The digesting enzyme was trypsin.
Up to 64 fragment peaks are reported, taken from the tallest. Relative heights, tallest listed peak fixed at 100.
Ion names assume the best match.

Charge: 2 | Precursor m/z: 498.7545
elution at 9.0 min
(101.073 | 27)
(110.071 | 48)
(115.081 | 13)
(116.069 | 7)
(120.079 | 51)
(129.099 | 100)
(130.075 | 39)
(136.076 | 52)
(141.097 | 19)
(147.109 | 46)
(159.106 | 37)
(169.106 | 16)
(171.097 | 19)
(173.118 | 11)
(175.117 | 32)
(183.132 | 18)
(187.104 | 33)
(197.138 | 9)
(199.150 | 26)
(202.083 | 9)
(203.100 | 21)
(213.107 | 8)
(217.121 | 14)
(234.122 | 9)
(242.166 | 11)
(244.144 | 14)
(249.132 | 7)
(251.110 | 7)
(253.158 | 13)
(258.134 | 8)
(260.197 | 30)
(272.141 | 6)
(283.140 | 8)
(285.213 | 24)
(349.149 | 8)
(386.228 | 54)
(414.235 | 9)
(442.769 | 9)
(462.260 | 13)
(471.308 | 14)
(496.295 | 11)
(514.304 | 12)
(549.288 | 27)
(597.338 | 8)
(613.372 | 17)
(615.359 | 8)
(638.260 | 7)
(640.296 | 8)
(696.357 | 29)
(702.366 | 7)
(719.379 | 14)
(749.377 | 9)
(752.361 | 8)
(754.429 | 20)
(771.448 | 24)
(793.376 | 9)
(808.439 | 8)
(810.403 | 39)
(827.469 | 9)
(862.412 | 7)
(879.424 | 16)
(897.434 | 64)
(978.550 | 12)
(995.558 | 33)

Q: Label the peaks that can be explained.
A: Imm-F (120.079), y2 (260.197), b3-18 (283.140), int SNF (349.149), y4 (462.260), y5 (549.288), y6 (696.357), y7-17 (793.376), y7 (810.403), y8-18 (879.424), y8 (897.434)

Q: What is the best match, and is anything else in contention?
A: VSNFSSDIK (99%)

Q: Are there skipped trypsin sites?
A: None were missed.

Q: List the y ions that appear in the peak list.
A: y2, y4, y5, y6, y7 and y8.

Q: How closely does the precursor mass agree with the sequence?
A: Expected m/z 498.7535; deviation +2.1 ppm.